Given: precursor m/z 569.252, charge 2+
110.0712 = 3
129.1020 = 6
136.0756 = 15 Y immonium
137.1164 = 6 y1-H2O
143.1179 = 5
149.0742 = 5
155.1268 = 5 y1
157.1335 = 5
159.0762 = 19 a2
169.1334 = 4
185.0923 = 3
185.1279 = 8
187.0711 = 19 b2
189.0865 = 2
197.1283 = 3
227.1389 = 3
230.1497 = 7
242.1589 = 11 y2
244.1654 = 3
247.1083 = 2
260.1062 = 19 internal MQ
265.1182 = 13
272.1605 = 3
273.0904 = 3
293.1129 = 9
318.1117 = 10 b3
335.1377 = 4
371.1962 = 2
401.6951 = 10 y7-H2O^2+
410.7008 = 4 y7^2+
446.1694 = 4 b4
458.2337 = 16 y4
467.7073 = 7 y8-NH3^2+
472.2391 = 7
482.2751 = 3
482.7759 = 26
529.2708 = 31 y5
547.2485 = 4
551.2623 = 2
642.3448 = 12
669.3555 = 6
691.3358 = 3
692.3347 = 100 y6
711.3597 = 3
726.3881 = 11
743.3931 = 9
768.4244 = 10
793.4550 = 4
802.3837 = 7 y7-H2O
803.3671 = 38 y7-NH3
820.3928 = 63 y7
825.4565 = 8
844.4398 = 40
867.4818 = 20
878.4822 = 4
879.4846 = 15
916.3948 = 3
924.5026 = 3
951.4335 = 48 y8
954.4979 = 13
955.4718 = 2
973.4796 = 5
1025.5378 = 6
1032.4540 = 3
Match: DAMQYASESK[+8.0142]
Reliability: 99%
Modifications: a heavy SILAC label on K10
Formula: C40[13C]6H72N10[15N]2O19S
Monoisotopic mass: 1136.4899 Da
Bond coverage: 7 of 9
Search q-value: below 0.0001

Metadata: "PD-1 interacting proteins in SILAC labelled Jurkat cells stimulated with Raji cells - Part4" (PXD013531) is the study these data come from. The sample derives from Homo sapiens. The study identifies proteins that interact with PD-1 in Jurkat T cells expressing Twin-Strep-tagged PD-1 after contact with SILAC heavy-labelled Raji B cells, expressing or lacking PD-L1, that present the superantigen SEE. Cells were analysed before stimulation and after 2 min of stimulation, in three independent replicates. Sample conditions: strain: Jurkat T cells with heavy-labelled Raji B cells; material: PD-1-OST affinity-purified complexes from cell lysate; extract: Strep-Tactin affinity purification. The sample was digested using trypsin. Run on Orbitrap Fusion Lumos. Multiply charged fragments may be listed at their singly charged m/z, since the data were charge-deconvoluted.